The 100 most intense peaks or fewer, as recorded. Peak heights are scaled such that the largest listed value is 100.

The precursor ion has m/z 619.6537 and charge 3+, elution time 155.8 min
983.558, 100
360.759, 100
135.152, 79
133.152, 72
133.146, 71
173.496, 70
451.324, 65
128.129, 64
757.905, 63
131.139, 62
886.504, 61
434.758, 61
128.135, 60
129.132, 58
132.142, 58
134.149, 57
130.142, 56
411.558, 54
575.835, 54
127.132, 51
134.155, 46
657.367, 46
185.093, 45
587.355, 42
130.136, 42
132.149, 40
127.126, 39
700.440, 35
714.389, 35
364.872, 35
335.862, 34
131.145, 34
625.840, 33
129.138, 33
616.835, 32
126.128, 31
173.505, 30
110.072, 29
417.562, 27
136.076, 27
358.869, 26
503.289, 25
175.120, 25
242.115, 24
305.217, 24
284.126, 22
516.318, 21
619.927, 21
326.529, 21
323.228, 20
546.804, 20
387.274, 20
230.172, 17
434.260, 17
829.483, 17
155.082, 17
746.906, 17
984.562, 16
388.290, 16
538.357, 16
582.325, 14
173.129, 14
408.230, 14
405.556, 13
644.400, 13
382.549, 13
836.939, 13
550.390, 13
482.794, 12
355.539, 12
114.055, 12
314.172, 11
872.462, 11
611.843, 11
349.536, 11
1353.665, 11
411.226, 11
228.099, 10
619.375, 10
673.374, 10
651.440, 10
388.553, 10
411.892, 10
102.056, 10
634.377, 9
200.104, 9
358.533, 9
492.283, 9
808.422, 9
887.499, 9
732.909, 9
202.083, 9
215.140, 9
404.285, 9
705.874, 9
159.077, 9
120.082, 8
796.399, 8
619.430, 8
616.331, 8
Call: (ac)-AAGTSNYWEDLRK(tmtpro)
Match probability: 99%
Mods: acetylation on the N-terminus and a TMTpro tag on K13
Chemical formula: C76[13C]7H126N20[15N]2O26
Calculated mass: 1855.9389 Da
Precursor error: +0.2 ppm
Share of listed intensity explained: 53%
Backbone bonds with an ion: 10 of 12
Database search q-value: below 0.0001
Protein: Golgi SNAP receptor complex member 1 (Gosr1, O88630)
Protein's organism: Mus musculus
Fragment annotation:
ion	m/z
y3++	360.76
reporter ion	135.15
reporter ion	133.15
reporter ion	133.15
y1	451.32
reporter ion	128.13
y9++	757.91
reporter ion	131.14
reporter ion	128.14
reporter ion	129.13
reporter ion	132.14
reporter ion	134.15
reporter ion	130.14
y6++	575.84
reporter ion	127.13
reporter ion	134.16
y7++	657.37
b2	185.09
reporter ion	130.14
reporter ion	132.15
reporter ion	127.13
y8++	714.39
reporter ion	131.15
reporter ion	129.14
reporter ion	126.13
immonium Y	136.08
b3	242.12
cleaved tag	305.22
y11++	836.94
y5++	482.79
b1	114.06
y12++	872.46
immonium E	102.06
y10++	808.42
y8-NH3++	705.87

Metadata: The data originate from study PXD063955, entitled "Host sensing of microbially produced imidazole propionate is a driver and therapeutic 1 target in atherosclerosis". Material from Mus musculus was analysed. Proteins were cut into peptides with trypsin. Which instrument and fragmentation? Orbitrap Fusion and HCD.